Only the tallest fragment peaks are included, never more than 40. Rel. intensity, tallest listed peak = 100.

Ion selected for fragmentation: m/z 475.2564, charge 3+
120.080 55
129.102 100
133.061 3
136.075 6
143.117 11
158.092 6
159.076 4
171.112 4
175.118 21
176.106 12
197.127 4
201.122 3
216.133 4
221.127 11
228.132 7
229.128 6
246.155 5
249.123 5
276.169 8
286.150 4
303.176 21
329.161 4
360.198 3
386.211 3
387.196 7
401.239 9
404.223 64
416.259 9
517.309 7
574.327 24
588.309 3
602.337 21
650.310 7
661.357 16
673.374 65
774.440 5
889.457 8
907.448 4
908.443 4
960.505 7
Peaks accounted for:
404.223  y4
120.080  Imm-F
574.327  y6
175.118  y1
303.176  y3
661.357  y7
143.117  int(GI-CO)
221.127  a2
387.196  y4-NH3
650.310  b6
960.505  y10
517.309  y5
229.128  y2-NH3
158.092  y1-NH3
249.123  b2
774.440  y8
246.155  y2
216.133  int(SK)
286.150  y3-NH3
171.112  int(GI)
159.076  int(TG)
908.443  b9 iso1
907.448  b9
386.211  y4-H2O
201.122  int(LS)
Sequence: FTSKADLSGITGAR
Probability: 99%
Other candidates: n/a
Modifications: none; Formula: C61H102N18O21; Bonds covered: 10 of 13

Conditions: This one is from Homo sapiens. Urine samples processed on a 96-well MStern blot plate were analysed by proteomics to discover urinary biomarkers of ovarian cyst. Conditions of this sample: material: urine; method: MStern blot, Q Exactive, 75 min gradient, DDA. The technique used to fragment the peptides was HCD.